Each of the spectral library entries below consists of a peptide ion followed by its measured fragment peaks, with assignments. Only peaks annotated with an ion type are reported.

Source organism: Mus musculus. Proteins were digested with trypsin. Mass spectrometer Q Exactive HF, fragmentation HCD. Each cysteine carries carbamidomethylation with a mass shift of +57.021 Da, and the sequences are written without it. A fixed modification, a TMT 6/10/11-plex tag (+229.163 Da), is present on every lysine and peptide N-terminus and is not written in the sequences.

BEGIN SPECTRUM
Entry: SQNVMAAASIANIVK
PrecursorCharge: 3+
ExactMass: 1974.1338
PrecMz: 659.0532
mass/charge | Relative intensity | label
:-: | :-: | :-:
173.129 | 8 | internal-SI-CO
186.088 | 8 | internal-AN
201.124 | 7 | internal-SI
203.084 | 5 | internal-MA
230.170 | 82 | cleaved tag
299.171 | 6 | internal-IAN
317.202 | 8 | b1
376.276 | 96 | y1
475.344 | 100 | y2
559.304 | 59 | b3
588.429 | 8 | y3
702.471 | 21 | y4
756.481 | 8 | y5-NH3
773.507 | 20 | y5
789.413 | 52 | b5
860.449 | 39 | b6
931.486 | 25 | b7
1071.545 | 32 | b9-H2O
1089.554 | 7 | b9
END SPECTRUM
Chance of being right: 99%

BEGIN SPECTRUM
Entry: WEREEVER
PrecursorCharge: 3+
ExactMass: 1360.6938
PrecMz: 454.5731
mass/charge | Relative intensity | label
:-: | :-: | :-:
158.092 | 25 | y1-NH3
159.092 | 29 | W immonium
175.119 | 100 | y1
230.170 | 74 | cleaved tag
286.151 | 10 | y2-H2O
287.135 | 11 | y2-NH3
304.161 | 11 | y2
388.254 | 8 | a1
403.230 | 18 | y3
415.722 | 3 | b4++
416.249 | 24 | b1
480.244 | 10 | b5++
514.262 | 9 | y4-H2O
532.272 | 16 | y4
545.292 | 21 | b2
643.304 | 10 | y5-H2O
661.316 | 16 | y5
684.367 | 10 | b3-NH3
929.432 | 5 | y7-NH3
END SPECTRUM
Chance of being right: 99%

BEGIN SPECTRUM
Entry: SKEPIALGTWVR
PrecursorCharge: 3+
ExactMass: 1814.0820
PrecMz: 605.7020
mass/charge | Relative intensity | label
:-: | :-: | :-:
158.092 | 19 | y1-NH3
159.092 | 100 | W immonium
175.119 | 87 | y1
230.170 | 83 | cleaved tag
257.161 | 18 | y2-NH3
274.187 | 10 | y2
282.181 | 11 | internal-PIA
288.134 | 7 | internal-TW
289.207 | 7 | a1
317.202 | 12 | b1
327.145 | 10 | internal-GTW-H2O
345.155 | 6 | internal-GTW
402.254 | 17 | b3++
443.240 | 9 | y3-NH3
450.781 | 13 | b4++
507.323 | 22 | b5++
542.842 | 25 | b6++
599.384 | 10 | b7++
618.335 | 24 | y5
627.895 | 15 | b8++
669.413 | 6 | b9-H2O++
674.460 | 6 | b2
678.419 | 7 | b9++
731.420 | 20 | y6
802.457 | 30 | y7
803.502 | 12 | b3
915.538 | 7 | y8
1012.593 | 46 | y9
END SPECTRUM
Chance of being right: 99%

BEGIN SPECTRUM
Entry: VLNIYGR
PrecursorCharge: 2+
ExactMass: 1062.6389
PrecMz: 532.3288
mass/charge | Relative intensity | label
:-: | :-: | :-:
136.076 | 64 | Y immonium
157.108 | 4 | y1-H2O
158.092 | 27 | y1-NH3
175.119 | 55 | y1
215.114 | 12 | y2-NH3
230.170 | 100 | cleaved tag
232.140 | 5 | y2
301.243 | 18 | a1
329.238 | 40 | b1
341.218 | 5 | internal-LNI
378.177 | 17 | y3-NH3
395.202 | 5 | y3
442.322 | 27 | b2
508.288 | 5 | y4
528.370 | 6 | a3
556.365 | 72 | b3
641.453 | 5 | a4
669.450 | 14 | b4
735.413 | 16 | y6
832.513 | 3 | b5
END SPECTRUM
Chance of being right: 99%

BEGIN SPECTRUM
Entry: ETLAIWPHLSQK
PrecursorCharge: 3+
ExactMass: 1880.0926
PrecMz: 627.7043
mass/charge | Relative intensity | label
:-: | :-: | :-:
159.092 | 87 | W immonium
207.124 | 15 | internal-PH-CO
223.155 | 11 | internal-HL-CO
230.170 | 34 | cleaved tag
235.119 | 41 | internal-PH
251.150 | 9 | internal-HL
286.176 | 2 | internal-TLA
331.219 | 4 | a1
348.203 | 3 | internal-PHL
359.212 | 10 | b1
376.275 | 23 | y1
421.199 | 2 | internal-WPH
421.259 | 3 | y5++
460.260 | 15 | b2
486.324 | 2 | y2-H2O
487.308 | 5 | y2-NH3
504.334 | 13 | y2
545.350 | 7 | a3
555.333 | 2 | b3-H2O
573.344 | 42 | b3
591.366 | 50 | y3
616.387 | 8 | a4
644.382 | 100 | b4
686.441 | 2 | y4-H2O
704.450 | 30 | y4
729.471 | 6 | a5
757.466 | 52 | b5
841.510 | 9 | y5
915.553 | 4 | a6
938.561 | 9 | y6
943.545 | 9 | b6
END SPECTRUM
Chance of being right: 99%